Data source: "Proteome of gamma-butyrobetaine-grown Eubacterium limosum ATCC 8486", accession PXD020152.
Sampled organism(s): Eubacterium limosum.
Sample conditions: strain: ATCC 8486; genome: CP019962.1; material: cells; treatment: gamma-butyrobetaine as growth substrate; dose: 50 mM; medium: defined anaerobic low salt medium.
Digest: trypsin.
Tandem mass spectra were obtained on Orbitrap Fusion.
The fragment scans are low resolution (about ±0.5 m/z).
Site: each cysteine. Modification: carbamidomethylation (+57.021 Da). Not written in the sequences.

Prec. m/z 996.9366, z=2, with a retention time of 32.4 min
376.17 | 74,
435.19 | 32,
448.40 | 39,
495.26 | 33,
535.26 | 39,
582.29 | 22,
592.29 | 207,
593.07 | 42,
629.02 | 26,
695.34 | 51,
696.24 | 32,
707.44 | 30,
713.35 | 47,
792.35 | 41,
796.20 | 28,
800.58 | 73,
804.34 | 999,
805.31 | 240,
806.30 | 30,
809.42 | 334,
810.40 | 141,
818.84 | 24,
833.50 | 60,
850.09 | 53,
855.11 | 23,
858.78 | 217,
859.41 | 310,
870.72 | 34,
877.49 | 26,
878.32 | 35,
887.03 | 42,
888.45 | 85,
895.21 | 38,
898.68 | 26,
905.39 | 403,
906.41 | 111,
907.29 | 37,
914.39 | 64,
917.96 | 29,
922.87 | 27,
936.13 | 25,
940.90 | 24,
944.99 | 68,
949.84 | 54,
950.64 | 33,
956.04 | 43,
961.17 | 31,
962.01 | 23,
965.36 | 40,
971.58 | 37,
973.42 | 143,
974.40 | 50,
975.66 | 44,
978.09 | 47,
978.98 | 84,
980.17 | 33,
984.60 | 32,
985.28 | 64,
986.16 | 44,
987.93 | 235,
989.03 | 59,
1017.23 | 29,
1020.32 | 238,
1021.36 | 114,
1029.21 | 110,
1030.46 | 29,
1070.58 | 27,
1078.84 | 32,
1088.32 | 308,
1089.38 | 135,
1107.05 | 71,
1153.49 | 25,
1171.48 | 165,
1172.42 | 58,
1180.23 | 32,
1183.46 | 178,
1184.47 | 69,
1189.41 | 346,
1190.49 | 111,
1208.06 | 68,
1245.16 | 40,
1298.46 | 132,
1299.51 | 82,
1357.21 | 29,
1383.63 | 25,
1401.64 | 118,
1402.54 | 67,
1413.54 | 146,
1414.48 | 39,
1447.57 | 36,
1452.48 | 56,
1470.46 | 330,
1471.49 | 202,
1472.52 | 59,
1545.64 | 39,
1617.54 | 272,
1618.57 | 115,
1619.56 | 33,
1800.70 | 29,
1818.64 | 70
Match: IYVFGDDYDTPDGSCIR [99%]
Modified residues: only the fixed ones
Monoisotopic mass: 1991.8571 Da
Bonds covered: 13 of 16
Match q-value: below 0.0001
Measured neutral mass: 1991.859 Da
Residues whose order the peaks leave open: I1-Y2, P11-D12, C15-I16
Assignments:
- 376.17: b3
- 495.26: a4
- 535.26: y4
- 592.29: y5
- 695.34: b6
- 792.35: b7-H2O
- 804.34: y7
- 805.31: y7 isotope
- 809.42: y14++
- 858.78: y15++
- 888.45: y8-NH3
- 905.39: y8
- 906.41: y8 isotope
- 973.42: b8
- 974.40: b8 isotope
- 987.93: precursor-H2O++
- 1020.32: y9
- 1021.36: y9 isotope
- 1088.32: b9
- 1089.38: b9 isotope
- 1171.48: b10-H2O
- 1172.42: b10-H2O isotope
- 1183.46: y10
- 1184.47: y10 isotope
- 1189.41: b10
- 1190.49: b10 isotope
- 1298.46: y11
- 1299.51: y11 isotope
- 1383.63: b12-H2O
- 1401.64: b12
- 1402.54: b12 isotope
- 1413.54: y12
- 1414.48: y12 isotope
- 1452.48: y13-H2O
- 1470.46: y13
- 1471.49: y13 isotope
- 1545.64: b14
- 1617.54: y14
- 1618.57: y14 isotope
- 1800.70: b16-H2O
- 1818.64: b16